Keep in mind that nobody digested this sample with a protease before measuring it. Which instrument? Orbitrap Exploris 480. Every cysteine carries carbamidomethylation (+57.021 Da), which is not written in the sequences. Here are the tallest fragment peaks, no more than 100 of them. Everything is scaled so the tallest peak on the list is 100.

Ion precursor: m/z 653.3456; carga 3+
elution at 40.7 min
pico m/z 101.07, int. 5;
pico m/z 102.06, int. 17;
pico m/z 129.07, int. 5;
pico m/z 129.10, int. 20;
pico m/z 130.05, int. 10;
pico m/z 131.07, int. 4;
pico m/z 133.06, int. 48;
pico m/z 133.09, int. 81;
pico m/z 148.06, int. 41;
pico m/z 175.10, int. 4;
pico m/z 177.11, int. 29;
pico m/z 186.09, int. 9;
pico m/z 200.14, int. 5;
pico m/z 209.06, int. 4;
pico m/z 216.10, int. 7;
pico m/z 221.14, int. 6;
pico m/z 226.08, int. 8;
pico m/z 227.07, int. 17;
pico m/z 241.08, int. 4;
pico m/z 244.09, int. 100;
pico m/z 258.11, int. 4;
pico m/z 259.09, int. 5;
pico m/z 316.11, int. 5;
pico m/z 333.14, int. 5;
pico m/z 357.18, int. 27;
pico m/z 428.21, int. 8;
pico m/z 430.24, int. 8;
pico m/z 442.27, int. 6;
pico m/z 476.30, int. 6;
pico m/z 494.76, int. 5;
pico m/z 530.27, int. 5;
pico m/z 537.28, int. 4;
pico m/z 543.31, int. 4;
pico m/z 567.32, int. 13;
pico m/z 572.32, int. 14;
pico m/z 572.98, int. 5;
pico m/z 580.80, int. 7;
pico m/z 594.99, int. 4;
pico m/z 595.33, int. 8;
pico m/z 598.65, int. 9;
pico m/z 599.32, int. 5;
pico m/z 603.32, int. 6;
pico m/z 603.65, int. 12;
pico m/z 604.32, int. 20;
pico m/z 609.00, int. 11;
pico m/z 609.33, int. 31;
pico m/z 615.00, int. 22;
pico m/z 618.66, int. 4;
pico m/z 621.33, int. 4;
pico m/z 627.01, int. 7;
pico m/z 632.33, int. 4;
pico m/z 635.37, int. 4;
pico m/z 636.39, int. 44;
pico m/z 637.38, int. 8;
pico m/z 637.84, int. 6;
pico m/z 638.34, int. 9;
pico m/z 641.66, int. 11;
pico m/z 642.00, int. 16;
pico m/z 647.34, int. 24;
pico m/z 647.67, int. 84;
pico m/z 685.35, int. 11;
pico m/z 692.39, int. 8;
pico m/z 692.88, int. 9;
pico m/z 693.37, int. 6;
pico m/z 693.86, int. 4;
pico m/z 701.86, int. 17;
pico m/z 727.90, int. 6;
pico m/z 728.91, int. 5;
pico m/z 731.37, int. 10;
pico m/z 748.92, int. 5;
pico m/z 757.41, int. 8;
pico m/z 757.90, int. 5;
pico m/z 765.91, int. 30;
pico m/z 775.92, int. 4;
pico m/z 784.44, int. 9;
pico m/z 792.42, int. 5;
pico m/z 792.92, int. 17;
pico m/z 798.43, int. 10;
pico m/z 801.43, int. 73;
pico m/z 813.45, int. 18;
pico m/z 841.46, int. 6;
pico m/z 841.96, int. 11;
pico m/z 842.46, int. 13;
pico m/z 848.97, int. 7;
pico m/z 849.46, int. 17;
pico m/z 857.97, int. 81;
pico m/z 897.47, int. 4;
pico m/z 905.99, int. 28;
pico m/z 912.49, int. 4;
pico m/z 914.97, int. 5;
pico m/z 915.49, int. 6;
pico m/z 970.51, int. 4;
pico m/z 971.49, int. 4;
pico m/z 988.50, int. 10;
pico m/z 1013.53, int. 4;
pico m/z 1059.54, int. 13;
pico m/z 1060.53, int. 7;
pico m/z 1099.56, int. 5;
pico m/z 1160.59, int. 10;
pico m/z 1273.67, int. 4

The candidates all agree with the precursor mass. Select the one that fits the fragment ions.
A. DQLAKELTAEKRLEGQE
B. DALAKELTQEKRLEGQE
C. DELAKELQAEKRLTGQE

Answer: A
How many b and y ions match? 27 for A, 14 for B and 5 for C.

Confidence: 99%
Ions assigned: 148.06: y1+, 333.14: y3+, 731.37: y6+, 430.24: y7++, 988.50: y8+, 494.76: y8++, 1059.54: y9+, 530.27: y9++, 1160.59: y10+, 580.80: y10++, 1273.67: y11+, 701.86: y12++, 765.91: y13++, 801.43: y14++, 857.97: y15++, 572.32: y15+++, 615.00: y16+++, 244.09: b2+, 357.18: b3+, 428.21: b4+, 685.35: b6+, 798.43: b7+, 970.51: b9+, 1099.56: b10+, 692.39: b12++, 748.92: b13++, 813.45: b14++, 841.96: b15++, 905.99: b16++, 130.05: y1-H2O+, 258.11: y2-H2O+, 259.09: y2-NH3+, 316.11: y3-NH3+, 841.46: y7-H2O+, 971.49: y8-NH3+, 792.42: y14-H2O++, 792.92: y14-NH3++, 848.97: y15-H2O++, 849.46: y15-NH3++, 226.08: b2-H2O+, 227.07: b2-NH3+, 897.47: b16-NH3++, 216.10: a2+, 647.34: parent-H2O+++, 647.67: parent-NH3+++, 186.09: internal GQ, 200.14: internal AK, 442.27: internal LAKE, 101.07: Imm-Q, 102.06: Imm-E, 842.46: b15++ 13C